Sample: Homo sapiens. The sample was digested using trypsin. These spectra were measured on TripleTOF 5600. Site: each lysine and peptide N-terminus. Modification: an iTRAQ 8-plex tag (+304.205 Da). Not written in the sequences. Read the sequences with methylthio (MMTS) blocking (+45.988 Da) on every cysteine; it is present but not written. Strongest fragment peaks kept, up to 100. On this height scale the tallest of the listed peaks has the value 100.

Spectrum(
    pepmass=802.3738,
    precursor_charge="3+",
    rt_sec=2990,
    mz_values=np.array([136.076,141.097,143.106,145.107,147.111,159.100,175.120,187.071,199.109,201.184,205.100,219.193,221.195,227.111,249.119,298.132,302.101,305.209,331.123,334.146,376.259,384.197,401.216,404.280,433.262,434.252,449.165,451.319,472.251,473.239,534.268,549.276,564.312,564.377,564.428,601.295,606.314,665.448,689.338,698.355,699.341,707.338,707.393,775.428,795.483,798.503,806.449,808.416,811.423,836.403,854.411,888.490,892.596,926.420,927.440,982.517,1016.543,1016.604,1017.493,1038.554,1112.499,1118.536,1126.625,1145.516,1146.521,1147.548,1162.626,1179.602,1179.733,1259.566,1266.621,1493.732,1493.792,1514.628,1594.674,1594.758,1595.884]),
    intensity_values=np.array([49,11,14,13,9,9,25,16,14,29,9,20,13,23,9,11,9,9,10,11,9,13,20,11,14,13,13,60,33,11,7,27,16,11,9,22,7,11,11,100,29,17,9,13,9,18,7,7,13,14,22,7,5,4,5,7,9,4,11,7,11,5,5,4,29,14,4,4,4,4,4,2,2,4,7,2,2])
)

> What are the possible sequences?
EDGTFYEFGEDIPEAPER
Assignment confidence: firm
Could also be: none

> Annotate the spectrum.
* 175.12 = y1
* 401.22 = y3
* 472.25 = y4
* 601.30 = y5
* 698.36 = y6
* 811.42 = y7
* 1259.57 = y11
* 434.25 = b1
* 549.28 = b2
* 606.31 = b3
* 707.34 = b4
* 854.41 = b5
* 1017.49 = b6
* 1146.52 = b7
* 1594.67 = b11
* 689.34 = b4-H2O
* 836.40 = b5-H2O
* 187.07 = internal GE
* 449.17 = internal FGED
* 136.08 = imm Y
* 305.21 = tag ion